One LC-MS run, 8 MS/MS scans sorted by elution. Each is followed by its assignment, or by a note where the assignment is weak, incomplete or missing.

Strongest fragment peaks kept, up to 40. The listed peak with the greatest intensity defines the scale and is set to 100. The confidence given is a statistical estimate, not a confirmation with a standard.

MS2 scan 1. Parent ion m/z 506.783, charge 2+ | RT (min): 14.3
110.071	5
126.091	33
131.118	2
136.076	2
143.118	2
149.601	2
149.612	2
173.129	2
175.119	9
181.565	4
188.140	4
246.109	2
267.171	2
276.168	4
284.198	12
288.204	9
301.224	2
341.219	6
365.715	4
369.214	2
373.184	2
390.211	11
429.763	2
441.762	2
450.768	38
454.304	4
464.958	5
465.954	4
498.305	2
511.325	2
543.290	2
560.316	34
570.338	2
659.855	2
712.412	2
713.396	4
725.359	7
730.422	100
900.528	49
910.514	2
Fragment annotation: no ion series assigned
Candidate peptides: unknown
Precursor neutral mass: 1011.551 Da

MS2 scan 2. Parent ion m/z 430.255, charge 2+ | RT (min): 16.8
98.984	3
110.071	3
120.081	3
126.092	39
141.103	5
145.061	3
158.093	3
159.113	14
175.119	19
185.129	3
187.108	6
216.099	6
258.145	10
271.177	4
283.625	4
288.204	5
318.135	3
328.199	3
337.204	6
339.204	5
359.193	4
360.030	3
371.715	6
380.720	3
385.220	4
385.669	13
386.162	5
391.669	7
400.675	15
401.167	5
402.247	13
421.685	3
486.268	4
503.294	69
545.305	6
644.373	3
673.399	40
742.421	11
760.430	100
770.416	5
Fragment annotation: 175.119 (y1), 288.204 (y2), 402.247 (y3), 503.294 (y4), 673.399 (y5), 337.204 (y5²⁺), 760.430 (y6), 380.720 (y6²⁺), 187.108 (b2), 158.093 (y1-NH3), 271.177 (y2-NH3), 385.220 (y3-NH3), 486.268 (y4-NH3), 328.199 (y5-H2O²⁺), 742.421 (y6-H2O), 371.715 (y6-H2O²⁺), 339.204 (b3-H2O), 159.113 (a2), 216.099 (internal-TN), 258.145 (internal-SK[Acetyl]), 359.193 (internal-SK[Acetyl]T), 126.092 (imm(K(ac)-NH3))
Candidate peptides: {"VSK[Acetyl]TNIR": "99%"}
PTMs: acetylation on K3 | Formula: C36H66N12O12 | Matched intensity: 80% | Cleavages seen: 6 of 6 | Precursor neutral mass: 858.495 Da | Order taken from the database: none

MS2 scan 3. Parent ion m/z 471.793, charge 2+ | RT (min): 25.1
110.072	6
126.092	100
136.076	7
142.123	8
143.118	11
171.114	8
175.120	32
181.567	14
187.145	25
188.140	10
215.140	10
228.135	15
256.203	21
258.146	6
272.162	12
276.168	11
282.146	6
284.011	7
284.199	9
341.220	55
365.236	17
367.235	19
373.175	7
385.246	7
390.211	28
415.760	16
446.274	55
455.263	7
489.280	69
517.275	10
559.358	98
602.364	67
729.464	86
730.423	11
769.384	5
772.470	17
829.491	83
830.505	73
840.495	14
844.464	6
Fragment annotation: 175.120 (y1), 390.211 (y3), 489.280 (y4), 602.364 (y5), 772.470 (y6), 829.491 (y7), 171.114 (b2), 341.220 (b3), 143.118 (a2), 126.092 (imm(K(ac)-NH3))
Candidate peptides: {"IGK[Acetyl]IVSQR": "98%"}
PTMs: acetylation on K3 | Formula: C41H75N13O12 | Matched intensity: 44% | Cleavages seen: 6 of 7 | Protein: Mediator of RNA polymerase II transcription subunit 14 (RGR1, P19263) | Position in protein: 655-662 | Precursor neutral mass: 941.571 Da | Order taken from the database: S6-Q7

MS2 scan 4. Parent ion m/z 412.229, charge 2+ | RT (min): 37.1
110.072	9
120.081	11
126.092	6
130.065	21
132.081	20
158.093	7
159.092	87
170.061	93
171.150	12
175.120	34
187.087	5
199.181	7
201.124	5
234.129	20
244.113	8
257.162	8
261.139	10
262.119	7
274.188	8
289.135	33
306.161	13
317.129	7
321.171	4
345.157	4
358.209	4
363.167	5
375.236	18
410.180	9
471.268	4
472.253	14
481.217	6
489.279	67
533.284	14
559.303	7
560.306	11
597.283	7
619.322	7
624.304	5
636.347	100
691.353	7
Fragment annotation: no ion series assigned
Candidate peptides: no reliable match
Precursor neutral mass: 822.443 Da

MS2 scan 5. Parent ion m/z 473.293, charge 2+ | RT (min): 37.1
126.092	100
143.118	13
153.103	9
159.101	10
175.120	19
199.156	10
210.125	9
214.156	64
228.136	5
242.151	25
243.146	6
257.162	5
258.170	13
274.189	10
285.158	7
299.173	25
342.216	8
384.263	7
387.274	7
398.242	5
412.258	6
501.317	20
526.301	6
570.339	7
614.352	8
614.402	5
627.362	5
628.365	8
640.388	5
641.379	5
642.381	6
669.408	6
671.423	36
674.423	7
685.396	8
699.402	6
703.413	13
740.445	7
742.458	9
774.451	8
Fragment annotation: no ion series assigned
Candidate peptides: no peptide assigned
Precursor neutral mass: 944.571 Da

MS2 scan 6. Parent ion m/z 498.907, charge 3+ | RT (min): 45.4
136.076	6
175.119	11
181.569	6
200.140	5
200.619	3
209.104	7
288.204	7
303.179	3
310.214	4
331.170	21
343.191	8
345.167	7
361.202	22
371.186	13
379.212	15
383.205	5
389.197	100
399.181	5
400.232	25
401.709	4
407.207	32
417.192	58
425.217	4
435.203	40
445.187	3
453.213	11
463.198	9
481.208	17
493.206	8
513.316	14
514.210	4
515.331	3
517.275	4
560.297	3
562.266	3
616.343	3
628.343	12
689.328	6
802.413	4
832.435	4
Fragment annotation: no ion series assigned
Candidate peptides: not identified
Precursor neutral mass: 1493.699 Da

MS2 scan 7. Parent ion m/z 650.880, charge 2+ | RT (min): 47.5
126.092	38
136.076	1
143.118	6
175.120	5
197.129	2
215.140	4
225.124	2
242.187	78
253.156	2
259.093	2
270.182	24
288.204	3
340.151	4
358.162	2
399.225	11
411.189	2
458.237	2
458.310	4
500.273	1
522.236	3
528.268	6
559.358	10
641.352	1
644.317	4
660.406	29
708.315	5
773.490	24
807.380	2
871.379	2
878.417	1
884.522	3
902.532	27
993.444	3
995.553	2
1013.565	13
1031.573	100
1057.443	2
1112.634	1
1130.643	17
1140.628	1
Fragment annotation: 175.120 (y1), 288.204 (y2), 559.358 (y5), 1130.643 (y10), 500.273 (b4), 1013.565 (b9), 1112.634 (y10-H2O), 995.553 (b9-H2O), 143.118 (a1), 126.092 (imm(K(ac)-NH3))
Candidate peptides: {"K[Acetyl]LSEEIASLLR": "65%", "something unlisted": "35%"}
Precursor neutral mass: 1299.745 Da
Likely interfering peptide: ELDAYWAEM[Oxidation]R, charge 2, m/z 650.29; its peaks: 358.162 (b3), 522.236 (y4), 708.315 (y5), 871.379 (y6), 1057.443 (y8)

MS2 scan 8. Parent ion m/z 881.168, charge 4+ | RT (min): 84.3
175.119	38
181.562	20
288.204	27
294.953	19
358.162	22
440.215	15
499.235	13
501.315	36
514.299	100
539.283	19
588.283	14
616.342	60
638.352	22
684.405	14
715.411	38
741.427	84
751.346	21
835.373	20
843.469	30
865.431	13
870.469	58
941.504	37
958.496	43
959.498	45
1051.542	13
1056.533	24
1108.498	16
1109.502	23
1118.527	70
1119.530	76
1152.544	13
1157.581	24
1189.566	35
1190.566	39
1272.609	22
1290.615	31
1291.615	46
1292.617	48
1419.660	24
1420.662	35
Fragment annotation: no ion series assigned
Candidate peptides: none found
Precursor neutral mass: 3520.643 Da
Seems to contain ions of: VAC[Carbamidomethyl]SVAYLEDIETAC[Carbamidomethyl]DQVDNVIR, charge 3, m/z 880.75; its peaks: 175.119 (y1), 288.204 (y2), 501.315 (y4), 588.283 (b6), 616.342 (y5), 715.411 (y6), 751.346 (b7), 843.469 (y7), 958.496 (y8), 1108.498 (b10), 1118.527 (y9), 1189.566 (y10), 1290.615 (y11), 1419.660 (y12)

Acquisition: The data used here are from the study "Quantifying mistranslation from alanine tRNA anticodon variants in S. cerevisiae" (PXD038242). This one is from Saccharomyces cerevisiae. The digest was prepared with trypsin. Fragmentation by HCD; spectra measured on Orbitrap Eclipse.